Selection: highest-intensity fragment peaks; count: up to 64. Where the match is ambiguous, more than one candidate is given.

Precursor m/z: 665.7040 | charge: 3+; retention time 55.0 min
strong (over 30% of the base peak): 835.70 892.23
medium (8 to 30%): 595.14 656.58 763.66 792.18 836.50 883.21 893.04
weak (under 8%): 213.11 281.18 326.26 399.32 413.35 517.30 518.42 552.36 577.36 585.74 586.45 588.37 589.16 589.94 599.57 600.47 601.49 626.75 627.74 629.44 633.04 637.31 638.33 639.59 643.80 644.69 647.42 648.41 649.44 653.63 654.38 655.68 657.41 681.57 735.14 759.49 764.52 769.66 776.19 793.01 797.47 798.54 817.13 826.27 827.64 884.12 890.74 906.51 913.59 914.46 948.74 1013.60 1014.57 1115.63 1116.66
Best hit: VLLSGGGTGGHVYPAIAIANK (confident)
PTMs: none
Molecular formula: C90H147N25O26
Share of listed intensity explained: 61%
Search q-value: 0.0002
Source protein: UDP-N-acetylglucosamine--N-acetylmuramyl-(pentapeptide) pyrophosphoryl-undecaprenol N-acetylglucosamine transferase (murG, Q182Y6)
Position in protein: 4-24
Measured neutral mass: 1994.090 Da
Order not shown by the fragments: G7-Y13, A15-K21
Ion assignments: {"213.11": "b2", "326.26": "b3", "595.14": "y19^3+", "648.41": "b14^2+", "735.14": "y15^2+", "763.66": "y16^2+", "792.18": "y17^2+", "797.47": "y8", "798.54": "y8 M+1", "835.70": "y18^2+", "883.21": "y19-H2O^2+", "892.23": "y19^2+", "948.74": "y20^2+"}

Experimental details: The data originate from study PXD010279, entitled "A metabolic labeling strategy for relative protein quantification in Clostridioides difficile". Source organism: Clostridioides difficile 630. Cytosolic protein from sonicated cells, 14N sample mixed 1:1 with 15N heavy standard, SDS-PAGE with 10 gel slices, in-gel trypsin digestion, iRT peptides; nanoLC C18 80 min gradient, LTQ Orbitrap Velos Pro, top-20 DDA. Cleaved with trypsin. Spectra were recorded on LTQ Orbitrap Velos using CID fragmentation. Expect fragment mass errors of up to 0.5 m/z.